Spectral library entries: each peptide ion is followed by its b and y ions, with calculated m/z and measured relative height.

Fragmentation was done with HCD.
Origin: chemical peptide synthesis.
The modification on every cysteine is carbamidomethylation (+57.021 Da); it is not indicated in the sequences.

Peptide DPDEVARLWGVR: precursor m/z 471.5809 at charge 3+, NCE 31
175.119[80] [y1]
213.087[100] [b2]
328.114[50] [b3]
331.209[60] [y3]
393.740[40] [y6^2]
429.259[310] [y7^2]
457.157[30] [b4]
478.793[280] [y8^2]
517.288[60] [y4]
543.314[450] [y9^2]
600.828[999] [y10^2]
630.372[40] [y5]
649.354[100] [y11^2]

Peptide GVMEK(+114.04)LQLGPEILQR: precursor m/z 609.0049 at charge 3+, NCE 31
157.097[160] [b2]
175.119[100] [y1]
288.138[50] [b3]
303.178[100] [y2]
378.224[659] [y6^2]
406.735[160] [y7^2]
416.262[280] [y3]
417.180[50] [b4]
463.277[40] [y8^2]
529.346[250] [y4]
658.388[210] [y5]
659.318[40] [b5]
704.917[190] [y11^2]
755.441[869] [y6]
769.438[100] [y12^2]
772.402[100] [b6]
812.462[999] [y7]
834.959[160] [y13^2]
900.461[160] [b7]
925.547[490] [y8]
1013.545[50] [b8]
1053.605[240] [y9]
1070.566[60] [b9]
1166.689[80] [y10]

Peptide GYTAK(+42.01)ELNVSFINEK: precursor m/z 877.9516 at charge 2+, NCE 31
147.113[200] [y1]
221.092[340] [b2]
322.140[440] [b3]
390.198[919] [y3]
393.177[110] [b4]
503.282[450] [y4]
563.282[130] [b5]
650.351[400] [y5]
681.867[40] [y11^2]
692.325[90] [b6]
737.383[999] [y6]
805.409[80] [b7]
836.451[380] [y7]
919.452[20] [b8]
950.494[679] [y8]
1018.520[90] [b9]
1063.578[809] [y9]
1105.552[10] [b10]
1192.621[889] [y10]
1362.726[450] [y11]
1433.763[140] [y12]
1534.811[30] [y13]
1608.790[60] [b14]

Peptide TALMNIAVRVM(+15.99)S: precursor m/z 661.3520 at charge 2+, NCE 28
106.050[90] [y1]
173.092[410] [b2]
253.085[110] [y2]
286.176[609] [b3]
352.154[60] [y3]
417.217[60] [b4]
453.247[20] [y8^2]
485.779[40] [b9^2]
508.255[350] [y4]
518.768[20] [y9^2]
531.260[130] [b5]
575.310[70] [y10^2]
607.323[300] [y5]
644.344[150] [b6]
678.360[999] [y6]
715.381[40] [b7]
791.444[310] [y7]
814.449[40] [b8]
905.487[819] [y8]
970.550[70] [b9]
1036.528[360] [y9]
1069.619[60] [b10]
1149.612[100] [y10]